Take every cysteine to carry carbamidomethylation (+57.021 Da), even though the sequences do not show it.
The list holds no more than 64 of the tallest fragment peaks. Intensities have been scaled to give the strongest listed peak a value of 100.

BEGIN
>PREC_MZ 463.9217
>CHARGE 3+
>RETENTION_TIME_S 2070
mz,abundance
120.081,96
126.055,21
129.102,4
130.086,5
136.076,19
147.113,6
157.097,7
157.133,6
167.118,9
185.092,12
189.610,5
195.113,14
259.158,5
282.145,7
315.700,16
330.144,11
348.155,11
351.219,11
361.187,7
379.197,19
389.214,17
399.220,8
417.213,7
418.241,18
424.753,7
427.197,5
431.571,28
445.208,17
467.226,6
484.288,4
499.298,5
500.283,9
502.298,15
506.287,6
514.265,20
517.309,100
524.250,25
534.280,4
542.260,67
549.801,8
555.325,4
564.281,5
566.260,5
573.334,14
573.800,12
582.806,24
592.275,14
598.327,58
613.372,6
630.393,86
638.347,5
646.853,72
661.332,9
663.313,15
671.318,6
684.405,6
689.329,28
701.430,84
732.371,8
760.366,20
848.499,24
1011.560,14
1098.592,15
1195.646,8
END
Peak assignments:
| m/z | ion |
|---|---|
| 147.113 | y1 +K |
| 418.241 | y3 +RD |
| 517.309 | y4 +V |
| 259.158 | y4²⁺ |
| 630.393 | y5 +I |
| 315.700 | y5²⁺ |
| 701.430 | y6 +A |
| 351.219 | y6²⁺ |
| 848.499 | y7 +F |
| 424.753 | y7²⁺ |
| 1011.560 | y8 +Y |
| 506.287 | y8²⁺ |
| 1098.592 | y9 +S |
| 549.801 | y9²⁺ |
| 1195.646 | y10 +P |
| 598.327 | y10²⁺ |
| 399.220 | y10³⁺ |
| 646.853 | y11²⁺ +P |
| 431.571 | y11³⁺ |
| 195.113 | b2 +PP |
| 379.197 | b4 +PS |
| 542.260 | b5 +Y |
| 689.329 | b6 +F |
| 760.366 | b7 +A |
| 129.102 | y1-H2O |
| 130.086 | y1-NH3 |
| 499.298 | y4-H2O |
| 500.283 | y4-NH3 |
| 613.372 | y5-NH3 |
| 684.405 | y6-NH3 |
| 361.187 | b4-H2O |
| 524.250 | b5-H2O |
| 671.318 | b6-H2O |
| 167.118 | a2 |
| 514.265 | a5 |
| 661.332 | a6 |
| 732.371 | a7 |
| 157.097 | int(PS-CO) |
| 185.092 | int(PS) |
| 282.145 | int(PPS) |
| 330.144 | int(PSY-H2O) |
| 348.155 | int(PSY) |
| 445.208 | int(PPSY) |
| 484.288 | int(IVRD) |
| 566.260 | int(PSYFA) |
| 592.275 | int(PPSYF) |
| 663.313 | int(PPSYFA) |
| 120.081 | immonium F |
| 136.076 | immonium Y |
Likeliest peptide: PPPSYFAIVRDK (99%)
PTMs: none; Matched intensity: 88%; Bonds covered: 10 of 11; Neutral mass: 1388.743 Da; Residues the ladder does not order: R10-D11

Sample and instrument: Experimental condition: run type: standard. The experiment used HCD for fragmentation. These are synthetic peptides, not a digest.